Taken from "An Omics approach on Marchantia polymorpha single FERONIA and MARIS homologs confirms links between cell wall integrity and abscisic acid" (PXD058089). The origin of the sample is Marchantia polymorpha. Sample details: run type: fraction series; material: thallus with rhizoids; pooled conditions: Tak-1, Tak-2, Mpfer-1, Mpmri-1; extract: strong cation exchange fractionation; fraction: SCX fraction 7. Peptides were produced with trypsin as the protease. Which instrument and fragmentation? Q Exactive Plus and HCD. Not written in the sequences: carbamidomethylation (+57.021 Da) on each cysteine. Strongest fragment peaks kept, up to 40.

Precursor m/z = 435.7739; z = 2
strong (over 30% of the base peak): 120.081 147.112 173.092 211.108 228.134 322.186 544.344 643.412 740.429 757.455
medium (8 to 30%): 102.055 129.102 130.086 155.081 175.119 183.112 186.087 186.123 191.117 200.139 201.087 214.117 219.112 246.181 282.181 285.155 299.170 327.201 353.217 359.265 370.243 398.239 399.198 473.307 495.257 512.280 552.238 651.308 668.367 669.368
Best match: LNVANIVK
ID confidence: high
Modifications: none; Elemental formula: C39H71N11O11; Calculated monoisotopic mass: 869.5335 Da; Precursor mass error: -0.2 ppm; Matched intensity: 67%; Observed mass: 869.533 Da
Fragment assignments: 129.102 [y(1)-18], 130.086 [y(1)-17], 147.112 [y(1)], 186.087 [int. AN], 186.123 [int. NV-28], 200.139 [a(2)], 211.108 [b(2)-17], 214.117 [int. NV], 228.134 [b(2)], 246.181 [y(2)], 285.155 [int. NVA], 299.170 [int. ANI], 327.201 [b(3)], 359.265 [y(3)], 370.243 [a(4)], 398.239 [b(4)], 399.198 [int. NVAN], 473.307 [y(4)], 495.257 [b(5)-17], 512.280 [b(5)], 544.344 [y(5)], 643.412 [y(6)], 740.429 [y(7)-17], 757.455 [y(7)]